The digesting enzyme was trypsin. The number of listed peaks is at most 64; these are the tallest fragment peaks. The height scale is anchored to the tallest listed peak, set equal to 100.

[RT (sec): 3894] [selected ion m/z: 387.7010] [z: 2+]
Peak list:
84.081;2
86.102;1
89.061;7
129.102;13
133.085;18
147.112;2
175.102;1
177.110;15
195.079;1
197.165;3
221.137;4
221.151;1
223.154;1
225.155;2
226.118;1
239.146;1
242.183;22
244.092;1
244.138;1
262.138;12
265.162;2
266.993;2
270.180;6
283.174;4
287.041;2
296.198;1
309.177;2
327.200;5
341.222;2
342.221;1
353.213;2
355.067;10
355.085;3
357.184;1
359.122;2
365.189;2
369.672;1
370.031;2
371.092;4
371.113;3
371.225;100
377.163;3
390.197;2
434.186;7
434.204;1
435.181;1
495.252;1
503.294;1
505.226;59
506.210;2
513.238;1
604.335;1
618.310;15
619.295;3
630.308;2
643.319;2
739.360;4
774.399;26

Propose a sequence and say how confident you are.
[+57.0215]-VIAGDDK
Assignment confidence: 85%

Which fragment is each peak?
147.112 → y1
262.138 → y2
377.163 → y3
434.186 → y4
505.226 → y5
618.310 → y6
270.180 → b2
341.222 → b3
495.252 → b5-H2O
129.102 → a1
242.183 → a2
774.399 → precursor
244.092 → internal AGD
84.081 → imm. K-NH3

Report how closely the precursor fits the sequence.
Compared with the calculated m/z (387.7032), the error amounts to -5.8 ppm.

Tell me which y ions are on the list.
y1, y2, y3, y4, y5 and y6.

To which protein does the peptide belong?
Large ribosomal subunit protein uL24 (rplX, P56049, Helicobacter pylori), residues 13 to 19.